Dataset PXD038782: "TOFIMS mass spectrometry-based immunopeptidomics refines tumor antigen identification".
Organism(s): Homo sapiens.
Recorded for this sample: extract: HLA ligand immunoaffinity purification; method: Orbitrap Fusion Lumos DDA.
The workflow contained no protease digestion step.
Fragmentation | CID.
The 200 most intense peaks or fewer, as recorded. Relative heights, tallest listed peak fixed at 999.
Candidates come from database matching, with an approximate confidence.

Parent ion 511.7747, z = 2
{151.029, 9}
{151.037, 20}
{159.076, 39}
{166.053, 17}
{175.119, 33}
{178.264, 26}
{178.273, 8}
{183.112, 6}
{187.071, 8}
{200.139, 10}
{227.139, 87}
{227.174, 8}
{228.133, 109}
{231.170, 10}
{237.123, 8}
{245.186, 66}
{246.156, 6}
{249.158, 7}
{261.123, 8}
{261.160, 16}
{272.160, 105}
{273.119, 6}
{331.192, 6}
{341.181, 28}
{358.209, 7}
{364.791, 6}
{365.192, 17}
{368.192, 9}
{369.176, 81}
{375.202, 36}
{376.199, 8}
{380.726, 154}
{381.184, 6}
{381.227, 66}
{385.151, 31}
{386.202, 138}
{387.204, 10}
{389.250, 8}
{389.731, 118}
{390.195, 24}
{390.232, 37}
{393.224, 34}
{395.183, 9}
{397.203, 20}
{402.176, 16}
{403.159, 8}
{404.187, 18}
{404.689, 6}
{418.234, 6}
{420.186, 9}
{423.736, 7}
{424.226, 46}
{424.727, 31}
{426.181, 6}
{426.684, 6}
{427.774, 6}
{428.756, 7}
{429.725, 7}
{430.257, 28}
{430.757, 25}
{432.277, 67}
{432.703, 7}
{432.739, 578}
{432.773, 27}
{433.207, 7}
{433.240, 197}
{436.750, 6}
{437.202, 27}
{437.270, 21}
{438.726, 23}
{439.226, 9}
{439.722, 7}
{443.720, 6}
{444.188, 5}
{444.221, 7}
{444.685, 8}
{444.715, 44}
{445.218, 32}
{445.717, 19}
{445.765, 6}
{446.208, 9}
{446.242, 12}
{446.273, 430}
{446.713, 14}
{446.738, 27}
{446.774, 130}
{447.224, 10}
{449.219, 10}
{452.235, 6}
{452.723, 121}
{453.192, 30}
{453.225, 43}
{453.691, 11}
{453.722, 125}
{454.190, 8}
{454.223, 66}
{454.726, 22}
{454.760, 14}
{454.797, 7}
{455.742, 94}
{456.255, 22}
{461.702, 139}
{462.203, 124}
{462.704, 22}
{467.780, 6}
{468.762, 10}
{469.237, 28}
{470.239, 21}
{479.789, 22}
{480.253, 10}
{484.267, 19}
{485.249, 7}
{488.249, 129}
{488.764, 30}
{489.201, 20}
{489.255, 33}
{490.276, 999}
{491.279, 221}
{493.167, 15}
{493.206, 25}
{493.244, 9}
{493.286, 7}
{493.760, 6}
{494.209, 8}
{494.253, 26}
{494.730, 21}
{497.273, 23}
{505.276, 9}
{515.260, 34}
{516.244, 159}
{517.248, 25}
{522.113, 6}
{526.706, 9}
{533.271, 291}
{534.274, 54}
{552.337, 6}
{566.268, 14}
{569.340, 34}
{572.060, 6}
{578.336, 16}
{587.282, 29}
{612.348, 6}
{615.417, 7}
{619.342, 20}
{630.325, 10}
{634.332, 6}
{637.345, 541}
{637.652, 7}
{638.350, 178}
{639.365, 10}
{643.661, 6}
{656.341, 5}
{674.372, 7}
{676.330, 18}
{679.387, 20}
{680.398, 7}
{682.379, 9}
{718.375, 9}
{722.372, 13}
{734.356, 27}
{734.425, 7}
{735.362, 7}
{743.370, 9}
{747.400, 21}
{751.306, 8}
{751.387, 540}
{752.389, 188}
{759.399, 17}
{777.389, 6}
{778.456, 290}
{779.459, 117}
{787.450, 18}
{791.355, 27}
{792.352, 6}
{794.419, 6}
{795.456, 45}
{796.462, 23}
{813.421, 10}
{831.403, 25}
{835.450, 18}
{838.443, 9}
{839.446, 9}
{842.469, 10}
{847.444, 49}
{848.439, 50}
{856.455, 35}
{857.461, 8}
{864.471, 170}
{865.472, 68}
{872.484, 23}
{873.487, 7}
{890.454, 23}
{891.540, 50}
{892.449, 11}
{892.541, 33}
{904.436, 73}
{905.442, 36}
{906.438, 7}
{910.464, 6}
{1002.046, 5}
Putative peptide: SALNFPFAR [secure]
Modifications: none | Molecular formula: C48H71N13O12 | Calculated monoisotopic mass: 1021.5345 Da | Precursor mass error: +0.3 ppm | Share of listed intensity explained: 53% | Cleavages seen: 7 of 8 | Taxon: Homo sapiens | Residues whose order the peaks leave open: S1-A2
Peak annotations: 159.076: b2 | 175.119: y1 | 200.139: internal LN-CO | 228.133: internal LN | 246.156: y2 | 272.160: b3 | 358.209: a4 | 368.192: b4-H2O | 369.176: b4-NH3 | 375.202: internal LNF | 376.199: y6(2+) | 386.202: b4 | 387.204: b4+i | 393.224: y3 | 424.226: y7-NH3(2+) | 424.727: y7-NH3(2+)+i | 432.739: y7(2+) | 433.240: y7(2+)+i | 446.242: internal ALNF | 490.276: y4 | 491.279: y4+i | 505.276: a5 | 515.260: b5-H2O | 516.244: b5-NH3 | 517.248: b5-NH3+i | 533.271: b5 | 534.274: b5+i | 630.325: b6 | 637.345: y5 | 638.350: y5+i | 734.356: y6-NH3 | 735.362: y6-NH3+i | 751.387: y6 | 752.389: y6+i | 777.389: b7 | 831.403: b8-NH3 | 847.444: y7-NH3 | 864.471: y7 | 865.472: y7+i